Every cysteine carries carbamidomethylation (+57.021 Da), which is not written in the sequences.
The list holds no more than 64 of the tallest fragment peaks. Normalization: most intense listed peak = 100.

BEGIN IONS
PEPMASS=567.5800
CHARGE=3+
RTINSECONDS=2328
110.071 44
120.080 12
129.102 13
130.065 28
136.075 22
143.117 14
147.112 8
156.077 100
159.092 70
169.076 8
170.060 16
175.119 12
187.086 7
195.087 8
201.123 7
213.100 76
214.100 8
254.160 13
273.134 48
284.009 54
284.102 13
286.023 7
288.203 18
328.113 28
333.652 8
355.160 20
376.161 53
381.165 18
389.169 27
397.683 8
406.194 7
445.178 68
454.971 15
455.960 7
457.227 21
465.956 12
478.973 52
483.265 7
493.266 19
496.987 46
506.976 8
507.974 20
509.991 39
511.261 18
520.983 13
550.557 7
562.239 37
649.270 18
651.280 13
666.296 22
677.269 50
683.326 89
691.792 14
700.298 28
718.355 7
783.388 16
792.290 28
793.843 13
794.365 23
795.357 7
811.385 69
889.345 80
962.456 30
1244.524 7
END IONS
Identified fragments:
156.077 → y1 +H
213.100 → y2 +G
376.161 → y3 +Y
562.239 → y4 +W
677.269 → y5 +D
792.290 → y6 +D
889.345 → y7 +P
445.178 → y7^2
700.298 → y11^2
457.227 → b3 +NWR
683.326 → b5 +PE
811.385 → b6 +Q
406.194 → b6^2
195.087 → y2-H2O
691.792 → y11-NH3^2
284.102 → b2-NH3
666.296 → b5-NH3
333.652 → b5-NH3^2
794.365 → b6-NH3
397.683 → b6-NH3^2
273.134 → a2
783.388 → a6
254.160 → int. RP
328.113 → int. PDD
355.160 → int. PEQ
511.261 → int. RPEQ
110.071 → H immonium
136.075 → Y immonium
159.092 → W immonium
Top candidate: NWRPEQPDDWYGH via the M+1 peak, fairly high
Modifications: none
Molecular formula: C77H98N22O23
Monoisotopic mass: 1698.7175 Da
Explained intensity: 64%
Protein match: Asialoglycoprotein receptor 1 (ASGR1, P07306)
Taxon: Homo sapiens
Precursor neutral mass: 1699.718 Da (M+1 peak)
Residues the ladder does not order: N1-W2, P4-E5

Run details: Species sampled: Homo sapiens. Method used for fragmentation: HCD.